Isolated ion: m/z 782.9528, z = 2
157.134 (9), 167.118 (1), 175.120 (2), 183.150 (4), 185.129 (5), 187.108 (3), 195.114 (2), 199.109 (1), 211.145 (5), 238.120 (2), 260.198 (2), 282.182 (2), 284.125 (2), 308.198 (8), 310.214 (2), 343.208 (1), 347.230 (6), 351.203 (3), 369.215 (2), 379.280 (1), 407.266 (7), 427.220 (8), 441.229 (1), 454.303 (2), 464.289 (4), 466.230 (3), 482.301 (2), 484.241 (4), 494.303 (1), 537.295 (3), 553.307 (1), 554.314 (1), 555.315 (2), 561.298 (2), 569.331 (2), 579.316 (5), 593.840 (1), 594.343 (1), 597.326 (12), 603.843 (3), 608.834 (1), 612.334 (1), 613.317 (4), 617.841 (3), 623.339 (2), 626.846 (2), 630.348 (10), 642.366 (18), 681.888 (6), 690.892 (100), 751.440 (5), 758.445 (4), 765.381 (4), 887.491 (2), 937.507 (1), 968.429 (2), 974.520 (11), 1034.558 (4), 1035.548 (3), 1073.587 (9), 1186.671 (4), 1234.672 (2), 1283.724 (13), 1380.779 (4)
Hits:
  ALPPIVSEKPADSLK (confidence 99%)
Modifications: none; Chemical formula: C71H121N17O22; Theoretical neutral mass: 1563.8872 Da; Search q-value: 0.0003; From protein: Carboxylesterase (732947, Q1HQ05); Measured neutral mass: 1563.891 Da
Marked peaks:
m/z 690.892: y(13)²⁺
m/z 642.366: y(12)²⁺
m/z 1283.724: y(12)
m/z 974.520: y(9)
m/z 630.348: y(6)
m/z 1073.587: y(10)
m/z 157.134: a(2)
m/z 308.198: int(LPP)
m/z 407.266: int(PPIV)
m/z 347.230: y(3)
m/z 681.888: y(13)-H2O²⁺
m/z 185.129: b(2)
m/z 211.145: int(LP)
m/z 183.150: int(LP-CO)
m/z 484.241: int(PADSL)
m/z 1186.671: y(11)
m/z 613.317: y(6)-NH3
m/z 1380.779: y(13)
m/z 758.445: y(7)
m/z 187.108: int(VS)
m/z 537.295: y(10)²⁺
m/z 260.198: y(2)
m/z 195.114: int(PP)
m/z 887.491: y(8)
m/z 623.339: int(PPIVSE)
m/z 310.214: int(PIV)
m/z 284.125: int(PAD)
m/z 282.182: b(3)
m/z 612.334: y(6)-H2O
m/z 594.343: y(11)²⁺+i
m/z 593.840: y(11)²⁺
m/z 167.118: b(2)-H2O

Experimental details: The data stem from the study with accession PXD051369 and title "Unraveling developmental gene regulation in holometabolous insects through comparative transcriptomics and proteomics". Organism of origin: Bombyx mori. Recorded for this sample: material: whole animal; time: pupa, day 3 post-pupation; stage: pupa. Digested with trypsin. The spectra come from Orbitrap Exploris 480, and fragmentation was by HCD.